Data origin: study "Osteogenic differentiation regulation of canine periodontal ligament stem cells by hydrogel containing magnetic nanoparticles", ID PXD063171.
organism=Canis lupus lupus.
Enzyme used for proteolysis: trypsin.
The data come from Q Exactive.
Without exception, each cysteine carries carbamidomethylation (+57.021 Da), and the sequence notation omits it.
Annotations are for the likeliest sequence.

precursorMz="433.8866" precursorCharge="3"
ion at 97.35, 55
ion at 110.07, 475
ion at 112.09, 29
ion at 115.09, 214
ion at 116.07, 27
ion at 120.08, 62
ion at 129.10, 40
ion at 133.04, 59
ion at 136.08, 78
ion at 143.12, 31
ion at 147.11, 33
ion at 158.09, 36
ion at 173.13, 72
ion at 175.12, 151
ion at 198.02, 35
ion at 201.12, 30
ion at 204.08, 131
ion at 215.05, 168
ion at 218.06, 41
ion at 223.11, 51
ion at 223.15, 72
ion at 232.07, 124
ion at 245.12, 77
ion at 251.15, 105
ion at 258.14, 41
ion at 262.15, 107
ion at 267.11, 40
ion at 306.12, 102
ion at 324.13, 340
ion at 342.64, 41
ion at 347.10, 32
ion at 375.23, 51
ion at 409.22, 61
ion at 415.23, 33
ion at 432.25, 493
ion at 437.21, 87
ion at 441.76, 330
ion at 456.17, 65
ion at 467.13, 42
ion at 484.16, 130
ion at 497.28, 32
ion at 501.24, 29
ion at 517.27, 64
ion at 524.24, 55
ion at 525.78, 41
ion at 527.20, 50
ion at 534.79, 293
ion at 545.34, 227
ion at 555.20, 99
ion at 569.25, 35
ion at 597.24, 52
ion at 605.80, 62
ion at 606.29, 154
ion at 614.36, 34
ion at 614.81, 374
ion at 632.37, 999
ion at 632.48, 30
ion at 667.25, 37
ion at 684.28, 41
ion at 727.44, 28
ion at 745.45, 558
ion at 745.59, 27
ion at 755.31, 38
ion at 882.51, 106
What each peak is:
mz,ion
175.12,y1
262.15,y2
375.23,y3
432.25,y4
545.34,y5
632.37,y6
745.45,y7
882.51,y8
441.76,y8^2+
534.79,y10^2+
614.81,y11^2+
232.07,b2
555.20,b5
755.31,b7
158.09,y1-17
245.12,y2-17
415.23,y4-17
614.36,y6-18
727.44,y7-18
497.28,y9-18^2+
525.78,y10-18^2+
605.80,y11-18^2+
606.29,y11-17^2+
204.08,a2
527.20,a5
173.13,int(LS-28)
201.12,int(LS)
218.06,int(CG)
223.15,int(HL-28)
251.15,int(HL)
258.14,int(SLG)
267.11,int(EH)
306.12,int(GEH-18)
324.13,int(GEH)
347.10,int(CGE)
437.21,int(GEHL)
484.16,int(CGEH)
110.07,imm H
112.09,imm R-17
133.04,imm C(cam)
Best match: ACGEHLSLGLSR (prob. 99%)
PTMs: only the fixed ones
Chemical formula: C53H90N18O18S
Theoretical neutral mass: 1298.6401 Da
Mass error: -1.7 ppm
Explained intensity: 82%
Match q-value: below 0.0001
Measured neutral mass: 1298.638 Da
Residues the ladder does not order: G3-E4